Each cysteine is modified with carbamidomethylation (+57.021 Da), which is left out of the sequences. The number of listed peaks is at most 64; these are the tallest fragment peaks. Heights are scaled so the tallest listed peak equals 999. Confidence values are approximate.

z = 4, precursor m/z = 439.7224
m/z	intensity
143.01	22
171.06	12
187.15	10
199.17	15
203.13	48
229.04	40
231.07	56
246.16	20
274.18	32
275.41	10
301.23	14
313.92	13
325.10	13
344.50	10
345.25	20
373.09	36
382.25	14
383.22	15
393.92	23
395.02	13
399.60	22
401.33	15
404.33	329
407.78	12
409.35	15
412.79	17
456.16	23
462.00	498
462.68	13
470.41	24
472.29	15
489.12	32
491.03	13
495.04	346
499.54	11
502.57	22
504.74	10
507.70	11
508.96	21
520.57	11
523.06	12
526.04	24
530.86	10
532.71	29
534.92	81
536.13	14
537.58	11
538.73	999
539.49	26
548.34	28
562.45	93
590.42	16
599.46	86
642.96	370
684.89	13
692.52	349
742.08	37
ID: AAMVVSEEDHLKAEAR
Confidence: very high, 99%
Modifications: none
Calculated monoisotopic mass: 1754.8621 Da
Share of listed intensity explained: 74%
Cleavages seen: 8 of 15
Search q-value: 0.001
Order not fixed by the main ion series: D9-R16
Assignments: b2 (143.01); y2-NH3 (229.04); b3 (274.18); b4 (373.09); y12 3+ (462.00); y8 2+ (470.41); y13 3+ (495.04); y9 2+ (534.92); y14 3+ (538.73); y15 3+ (562.45); y10 2+ (599.46); y11 2+ (642.96); y12 2+ (692.52); y13 2+ (742.08)

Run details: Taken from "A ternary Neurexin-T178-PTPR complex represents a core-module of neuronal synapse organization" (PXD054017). The study's record names Mus musculus and Rattus norvegicus. Sample conditions: material: brain membrane fraction; treatment: affinity purification with anti-GBRG2; method: Orbitrap Elite, CID top10. The protein sample was treated with trypsin for digestion. Low-resolution MS/MS; allow 0.5 m/z on fragment masses.